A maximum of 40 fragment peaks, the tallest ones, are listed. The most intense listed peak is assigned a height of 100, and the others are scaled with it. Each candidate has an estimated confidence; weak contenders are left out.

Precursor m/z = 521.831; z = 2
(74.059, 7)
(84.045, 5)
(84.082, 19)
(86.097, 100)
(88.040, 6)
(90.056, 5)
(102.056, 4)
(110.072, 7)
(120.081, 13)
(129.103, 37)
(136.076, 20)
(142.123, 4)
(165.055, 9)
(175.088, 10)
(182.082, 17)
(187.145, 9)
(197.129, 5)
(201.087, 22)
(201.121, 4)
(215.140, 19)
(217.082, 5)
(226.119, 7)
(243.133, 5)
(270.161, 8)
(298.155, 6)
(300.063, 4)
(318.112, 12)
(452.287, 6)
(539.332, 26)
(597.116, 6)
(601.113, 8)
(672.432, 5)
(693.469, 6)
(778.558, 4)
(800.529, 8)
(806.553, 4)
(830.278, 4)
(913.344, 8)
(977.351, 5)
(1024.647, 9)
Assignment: EIKVKLIEA
Posterior probability: 0.90
PTMs: none
Elemental formula: C48H87N11O14
Monoisotopic mass: 1041.6434 Da
Intensity explained: 44%
Cleavages seen: 3 of 8
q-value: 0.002
Species: Homo sapiens
Stretches of unproven order: E1-I2, V4-E8
Marked peaks:
* 90.056 = y1
* 672.432 = y6
* 800.529 = y7
* 243.133 = b2
* 201.087 = y2-H2O
* 452.287 = b4-H2O
* 693.469 = b6-H2O
* 806.553 = b7-H2O
* 102.056 = a1
* 215.140 = a2
* 84.045 = imm. E-H2O
* 84.082 = imm. K-NH3
* 86.097 = imm. L/I

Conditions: Taxonomy: Homo sapiens. Experimental condition: extract: MHC class I immunoprecipitated peptides. Prep note: protease digestion skipped. Data were collected on orbitrap.